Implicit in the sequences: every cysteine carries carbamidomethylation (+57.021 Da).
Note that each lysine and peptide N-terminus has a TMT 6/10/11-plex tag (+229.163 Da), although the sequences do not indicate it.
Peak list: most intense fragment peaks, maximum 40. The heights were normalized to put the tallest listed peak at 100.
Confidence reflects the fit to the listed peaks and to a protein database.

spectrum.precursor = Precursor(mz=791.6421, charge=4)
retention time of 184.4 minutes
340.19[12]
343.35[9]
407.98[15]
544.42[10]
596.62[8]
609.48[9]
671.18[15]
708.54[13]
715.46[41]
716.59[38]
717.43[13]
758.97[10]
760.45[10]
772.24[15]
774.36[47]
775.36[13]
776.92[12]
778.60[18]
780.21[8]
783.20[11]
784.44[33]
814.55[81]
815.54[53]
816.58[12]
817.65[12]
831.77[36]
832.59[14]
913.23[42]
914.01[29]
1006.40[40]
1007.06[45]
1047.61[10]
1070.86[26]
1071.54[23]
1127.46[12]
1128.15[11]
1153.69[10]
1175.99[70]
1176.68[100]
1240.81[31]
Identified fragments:
b6: 814.55
y19(2+): 1175.99
b6 isotope: 815.54
y13(2+): 774.36
y15(2+): 913.23
b5: 715.46
y16(2+): 1006.40
y14(2+): 831.77
y19(3+): 784.44
y17(2+): 1070.86
b6(2+): 407.98
y16(3+): 671.18
b9: 1153.69
b3: 544.42
Candidates:
1. NTVGNVPLEWYDDFPHVGYDLDGRR, probability 90%
Precursor mass error: +1.0 ppm | Backbone bonds with an ion: 8 of 24 | Taxon: Homo sapiens | Measured neutral mass: 3162.539 Da | Residues the ladder does not order: N1-V3, G4-N5, P7-L8, D13-R25

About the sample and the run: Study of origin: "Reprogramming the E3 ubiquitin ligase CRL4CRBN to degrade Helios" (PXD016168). The sample is from Homo sapiens. Sample conditions: run type: fraction series; strain: Jurkat; material: cells; health: T-cell acute lymphoblastic leukemia cell line; time: 4 hours; tmt channels: vehicle (DMSO) x3, ALV1 1 µM, ALV2 1 µM; fraction: 18. The enzyme used for digestion was trypsin. Instrument = Orbitrap Fusion Lumos; fragmentation = CID. Fragment masses are of low resolution, good to about 0.5 m/z.